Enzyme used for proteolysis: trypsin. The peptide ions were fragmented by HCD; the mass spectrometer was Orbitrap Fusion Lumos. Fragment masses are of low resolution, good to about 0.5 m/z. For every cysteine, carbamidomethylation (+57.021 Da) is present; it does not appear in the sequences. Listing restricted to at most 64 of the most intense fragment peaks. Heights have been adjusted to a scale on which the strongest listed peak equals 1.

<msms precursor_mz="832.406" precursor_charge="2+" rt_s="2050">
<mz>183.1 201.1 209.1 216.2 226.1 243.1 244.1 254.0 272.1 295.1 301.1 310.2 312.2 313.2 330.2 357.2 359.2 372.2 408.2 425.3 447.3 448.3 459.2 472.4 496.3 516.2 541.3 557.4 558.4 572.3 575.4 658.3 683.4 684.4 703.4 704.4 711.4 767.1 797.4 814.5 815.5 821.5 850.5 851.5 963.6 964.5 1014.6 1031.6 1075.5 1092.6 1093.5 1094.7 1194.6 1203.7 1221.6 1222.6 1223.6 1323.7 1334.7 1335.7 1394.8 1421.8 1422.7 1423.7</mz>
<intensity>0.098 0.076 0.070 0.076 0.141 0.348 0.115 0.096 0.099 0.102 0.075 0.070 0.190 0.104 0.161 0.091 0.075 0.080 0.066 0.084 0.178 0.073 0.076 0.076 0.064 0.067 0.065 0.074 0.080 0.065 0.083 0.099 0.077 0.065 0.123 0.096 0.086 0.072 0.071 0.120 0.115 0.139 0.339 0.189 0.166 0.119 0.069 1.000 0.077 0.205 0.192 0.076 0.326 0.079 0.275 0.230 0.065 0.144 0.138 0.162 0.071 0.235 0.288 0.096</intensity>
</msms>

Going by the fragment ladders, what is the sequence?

The neutral mass calculated from the precursor m/z 832.406 and charge 2+ is 1662.797 Da.

y-ion series, C-terminus onward, starting at 19.018 (water plus a proton):
y2 310.2: +291.2 = perhaps C(+57.02) + M, or K/Q + Y (order unknown)
y3 447.3: +137.1 = H
y4 575.4: +128.1 = K/Q
y5 703.4: +128.0 = K/Q
y6 850.5: +147.1 = F
y7 963.6: +113.1 = L/I
y8 1092.6: +129.0 = E
y9 1221.6: +129.0 = E
y10 1334.7: +113.1 = L/I
y11 1421.8: +87.1 = S
Gap between the last y ion and the whole peptide (MH+): 242.0 = perhaps E + L/I, or K/Q + N (order unknown)

From the N-terminus, the b series, with one proton (1.007) as its origin:
b2 243.1: +242.1 = perhaps E + L/I, or K/Q + N (order unknown)
b3 330.2: +87.1 = S
b5 572.3: +242.1 = perhaps E + L/I, or K/Q + N (order unknown)
b7 814.5: +242.2 = perhaps E + L/I, or K/Q + N (order unknown)

Putting the steps together: [gap 242.1]SLEELF(K/Q)(K/Q)H[gap 291.2]. This is not a full sequence. L stands for leucine or isoleucine, which have the same mass.

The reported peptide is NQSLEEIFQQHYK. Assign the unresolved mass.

242.1: NQ, 242.102 by calculation
291.2: YK, 291.158 by calculation
Calculated mass 1662.800 Da; observed 1662.797 Da.

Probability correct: 0.99
Marked peaks:
310.2 → y2
447.3 → y3
575.4 → y4
703.4 → y5
850.5 → y6
963.6 → y7
1092.6 → y8
1221.6 → y9
1334.7 → y10
1421.8 → y11
711.4 → y11(2+)
243.1 → b2
330.2 → b3
572.3 → b5
814.5 → b7
557.4 → y4-H2O
558.4 → y4-NH3
1075.5 → y8-NH3
1203.7 → y9-H2O
226.1 → b2-NH3
312.2 → b3-H2O
425.3 → b4-H2O
683.4 → b6-H2O
797.4 → b7-NH3
448.3 → y3 M+1
851.5 → y6 M+1
964.5 → y7 M+1
1222.6 → y9 M+1